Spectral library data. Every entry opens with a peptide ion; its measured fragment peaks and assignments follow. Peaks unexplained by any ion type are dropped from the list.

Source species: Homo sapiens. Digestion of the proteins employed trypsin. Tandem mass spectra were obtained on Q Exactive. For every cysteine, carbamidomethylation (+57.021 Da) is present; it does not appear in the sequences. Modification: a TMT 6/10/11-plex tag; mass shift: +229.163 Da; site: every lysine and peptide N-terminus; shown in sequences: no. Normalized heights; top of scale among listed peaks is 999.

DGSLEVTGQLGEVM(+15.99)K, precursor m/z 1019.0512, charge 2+
230.170 999 cleaved tag
345.198 208 b1
376.276 460 y1
402.215 103 b2
459.313 405 y2-CH4SO
489.251 165 b3
574.340 156 a4
602.337 120 b4
703.387 98 a5
731.380 765 b5
744.446 193 y5-CH4SO
830.448 166 b6
931.490 157 b7
1116.570 201 b9
1229.651 120 b10
Estimated probability: 0.99